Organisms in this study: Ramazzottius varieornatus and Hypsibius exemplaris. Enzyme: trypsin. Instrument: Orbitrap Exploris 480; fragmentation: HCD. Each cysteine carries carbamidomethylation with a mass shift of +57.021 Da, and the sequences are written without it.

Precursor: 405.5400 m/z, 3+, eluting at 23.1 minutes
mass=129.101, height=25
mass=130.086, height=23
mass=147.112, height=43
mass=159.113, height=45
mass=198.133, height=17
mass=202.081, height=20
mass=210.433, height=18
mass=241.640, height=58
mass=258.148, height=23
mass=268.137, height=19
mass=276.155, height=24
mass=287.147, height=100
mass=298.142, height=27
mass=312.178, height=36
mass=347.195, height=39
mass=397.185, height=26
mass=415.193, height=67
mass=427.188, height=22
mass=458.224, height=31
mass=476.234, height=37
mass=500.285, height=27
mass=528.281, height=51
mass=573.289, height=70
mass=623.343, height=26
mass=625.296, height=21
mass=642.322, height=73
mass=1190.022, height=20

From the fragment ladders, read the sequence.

Precursor (3+) at m/z 405.5400: neutral mass 1213.598 Da.

From a start of water plus a proton (19.018), the y ions read from the C-terminal end:
y1 147.112: +128.094 = K
y2 276.155: +129.043 = E
y3 347.195: +71.040 = A
y4 476.234: +129.039 = E
y5 573.289: +97.055 = P
How far from the last y ion to MH+? 641.32 = a gap, left open

Series: b; read from: N-terminus; start: a proton (1.007):
b(n) 415.193: +414.186 = a gap, left open
b(n) 528.281: +113.088 = L/I
b(n) 642.322: +114.041 = N

Result: <gap 414.186>LNPEAEK, incomplete where a mass is shown. Mass does not tell L from I, so L stands for either.

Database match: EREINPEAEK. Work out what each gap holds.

- ERE: calculated 414.186, observed 414.186
The whole peptide comes to 1213.594 Da, against 1213.598 measured.

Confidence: firm, 99%
Peak labels:
| m/z | ion |
|---|---|
| 147.112 | y1 |
| 276.155 | y2 |
| 347.195 | y3 |
| 476.234 | y4 |
| 573.289 | y5 |
| 287.147 | y5++ |
| 415.193 | b3 |
| 528.281 | b4 |
| 642.322 | b5 |
| 129.101 | y1-H2O |
| 130.086 | y1-NH3 |
| 258.148 | y2-H2O |
| 458.224 | y4-H2O |
| 268.137 | b2-H2O |
| 397.185 | b3-H2O |
| 625.296 | b5-NH3 |
| 500.285 | a4 |
| 298.142 | internal PEA |